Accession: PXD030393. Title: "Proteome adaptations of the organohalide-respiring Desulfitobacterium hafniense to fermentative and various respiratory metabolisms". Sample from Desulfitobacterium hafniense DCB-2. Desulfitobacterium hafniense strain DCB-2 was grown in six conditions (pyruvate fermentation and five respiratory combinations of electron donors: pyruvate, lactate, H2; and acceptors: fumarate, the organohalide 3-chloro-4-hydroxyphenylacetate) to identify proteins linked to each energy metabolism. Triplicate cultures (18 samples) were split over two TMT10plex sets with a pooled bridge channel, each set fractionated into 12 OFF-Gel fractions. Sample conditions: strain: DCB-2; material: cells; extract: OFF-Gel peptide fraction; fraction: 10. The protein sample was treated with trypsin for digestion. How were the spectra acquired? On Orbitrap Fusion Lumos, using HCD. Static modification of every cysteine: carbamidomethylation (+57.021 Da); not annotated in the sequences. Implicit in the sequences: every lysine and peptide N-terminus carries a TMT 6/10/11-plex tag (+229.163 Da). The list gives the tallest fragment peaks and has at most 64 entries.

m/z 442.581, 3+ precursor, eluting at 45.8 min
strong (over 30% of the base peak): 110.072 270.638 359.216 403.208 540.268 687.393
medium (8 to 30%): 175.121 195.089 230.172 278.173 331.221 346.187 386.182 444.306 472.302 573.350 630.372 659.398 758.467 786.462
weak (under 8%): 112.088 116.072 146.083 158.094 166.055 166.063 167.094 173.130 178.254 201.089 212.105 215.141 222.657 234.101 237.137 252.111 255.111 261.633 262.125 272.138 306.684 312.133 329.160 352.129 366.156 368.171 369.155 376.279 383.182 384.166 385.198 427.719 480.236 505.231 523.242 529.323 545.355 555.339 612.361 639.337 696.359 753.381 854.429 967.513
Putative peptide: EITGGVHGGNR, high
Formula: C52[13C]4H93N18[15N]O18
Intensity explained: 90%
Backbone bonds with an ion: 9 of 10
Protein: Urocanate reductase (Dhaf_4309, B8FUP4)
Protein positions: 450-460
Taxon: Desulfitobacterium hafniense
Ions assigned:
175.121	y1 +R
346.187	y3 +GN
403.208	y4 +G
540.268	y5 +H
270.638	y5++
639.337	y6 +V
696.359	y7 +G
753.381	y8 +G
854.429	y9 +T
427.719	y9++
967.513	y10 +I
359.216	b1 +E
472.302	b2 +I
573.350	b3 +T
630.372	b4 +G
687.393	b5 +G
786.462	b6 +V
158.094	y1-NH3
272.138	y2-NH3
329.160	y3-NH3
385.198	y4-H2O
386.182	y4-NH3
523.242	y5-NH3
262.125	y5-NH3++
555.339	b3-H2O
612.361	b4-H2O
331.221	a1
444.306	a2
545.355	a3
659.398	a5
758.467	a6
167.094	HG-CO internal
195.089	HG internal
215.141	IT internal
237.137	VH internal
252.111	HGG internal
366.156	HGGN internal
110.072	imm H
112.088	imm R-NH3
230.172	whole tag